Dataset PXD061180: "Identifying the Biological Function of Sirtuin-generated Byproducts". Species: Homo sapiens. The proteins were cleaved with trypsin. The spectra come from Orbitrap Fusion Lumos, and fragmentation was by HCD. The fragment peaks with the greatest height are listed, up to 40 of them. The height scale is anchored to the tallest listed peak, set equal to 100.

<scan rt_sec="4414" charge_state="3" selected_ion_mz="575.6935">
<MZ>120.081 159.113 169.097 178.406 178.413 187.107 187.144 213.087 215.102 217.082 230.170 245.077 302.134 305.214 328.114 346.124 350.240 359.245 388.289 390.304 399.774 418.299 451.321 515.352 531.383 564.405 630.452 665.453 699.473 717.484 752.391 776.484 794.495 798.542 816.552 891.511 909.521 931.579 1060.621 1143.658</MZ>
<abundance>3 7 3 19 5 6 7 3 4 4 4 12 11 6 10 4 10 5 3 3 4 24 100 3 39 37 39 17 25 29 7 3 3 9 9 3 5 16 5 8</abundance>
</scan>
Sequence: [+304.2071]-LIVSVDETIK[+304.2071] [very strong]
Formula: C66[13C]14H139N13[15N]4O23; Theoretical neutral mass: 1724.0581 Da; Precursor mass error: +0.3 ppm; Cleavages seen: 9 of 9; From protein: T-complex protein 1 subunit eta (CCT7, Q99832); Peptide ends: one end was not made by the enzyme
Matched peaks:
451.32  y1
531.38  b2
630.45  b3
564.41  y2
717.48  b4
699.47  b4-H2O
418.30  b1
665.45  y3
931.58  b6
245.08  internal-DE
302.13  internal-SVD
328.11  internal-DET-H2O
798.54  b5-H2O
816.55  b5
1143.66  b8-H2O
159.11  internal-VS-CO
305.21  cleaved tag
187.11  internal-VS
1060.62  b7
909.52  y5
346.12  internal-DET
215.10  internal-VD
217.08  internal-DE-CO
794.50  y4
891.51  y5-H2O
169.10  internal-VS-H2O
776.48  y4-H2O
390.30  a1